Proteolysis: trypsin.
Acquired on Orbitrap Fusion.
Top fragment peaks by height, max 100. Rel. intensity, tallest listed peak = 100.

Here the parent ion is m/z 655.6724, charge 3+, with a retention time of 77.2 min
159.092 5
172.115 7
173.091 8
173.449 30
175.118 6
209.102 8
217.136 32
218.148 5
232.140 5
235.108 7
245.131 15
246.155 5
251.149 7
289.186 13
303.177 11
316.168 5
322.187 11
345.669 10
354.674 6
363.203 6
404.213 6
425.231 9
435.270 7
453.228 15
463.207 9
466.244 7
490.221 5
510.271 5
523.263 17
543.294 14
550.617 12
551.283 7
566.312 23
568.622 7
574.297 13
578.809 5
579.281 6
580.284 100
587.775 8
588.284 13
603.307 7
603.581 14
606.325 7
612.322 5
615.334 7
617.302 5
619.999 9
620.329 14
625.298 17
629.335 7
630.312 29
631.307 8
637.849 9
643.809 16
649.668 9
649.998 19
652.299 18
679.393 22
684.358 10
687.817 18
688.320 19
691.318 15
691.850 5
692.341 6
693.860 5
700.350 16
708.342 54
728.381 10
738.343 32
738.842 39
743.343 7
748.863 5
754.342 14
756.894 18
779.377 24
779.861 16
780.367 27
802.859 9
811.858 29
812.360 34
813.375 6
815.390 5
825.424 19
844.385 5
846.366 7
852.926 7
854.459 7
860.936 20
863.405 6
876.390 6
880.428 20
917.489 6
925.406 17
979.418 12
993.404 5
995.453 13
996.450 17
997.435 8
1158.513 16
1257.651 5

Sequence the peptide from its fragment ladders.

The precursor is at m/z 655.6724, its charge is 3+, and its neutral mass is 1963.995 Da.

Stepping through the y ions from the C-terminus, beginning from water plus a proton (19.018):
y1 175.118: +156.100 = R
y2 232.140: +57.022 = G
y3 303.177: +71.037 = A
y4 466.244: +163.067 = Y
y5 523.263: +57.019 = G
y6 580.284: +57.021 = G
y7 708.342: +128.058 = Q
y8 779.377: +71.035 = A
y9 880.428: +101.051 = T
y10 995.453: +115.025 = D
y11 1158.513: +163.060 = Y
Last y ion to MH+: 806.49 = an unresolved gap

b series, reading in from the N-terminus, initial value a proton (1.007):
b2 245.131: +244.124 = maybe F + P, or L/I + M; order not shown
b3 316.168: +71.037 = A
b4 453.228: +137.060 = H
b5 566.312: +113.084 = L/I
b6 679.393: +113.081 = L/I
b 1257.651: +578.258 = an unresolved gap

Across the two ladders, b 679.393 to the complement of y 1158.513: 128.10 = K

So far the sequence reads [gap 244.124]AHLLKYDTAQGGYAGR, with masses in place of the unread parts. Any L could be I.

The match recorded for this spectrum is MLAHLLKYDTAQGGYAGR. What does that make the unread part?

Gap 244.124 -> ML (244.125)
The whole peptide comes to 1963.994 Da, against 1963.995 measured.

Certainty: high
Ions assigned:
internal TA 173.09
y1 175.12
internal AH 209.10
a2 217.14
y2 232.14
internal YA 235.11
b2 245.13
internal HL 251.15
y3 303.18
b3 316.17
internal LAH 322.19
y7++ 354.67
a4 425.23
internal LAHL 435.27
b4 453.23
y4 466.24
y5 523.26
b9++ 543.29
y15+++ 550.62
b5 566.31
y16+++ 574.30
y6 580.28
b11-H2O++ 620.33
b11++ 629.34
y12++ 643.81
precursor-H2O+++ 649.67
precursor-NH3+++ 650.00
b6 679.39
b12-H2O++ 684.36
y7-NH3 691.32
y13++ 700.35
y7 708.34
y14++ 756.89
y8 779.38
y15++ 825.42
y16++ 860.94
y9-NH3 863.41
y9 880.43
y17++ 917.49
y10 995.45
y11 1158.51
b11 1257.65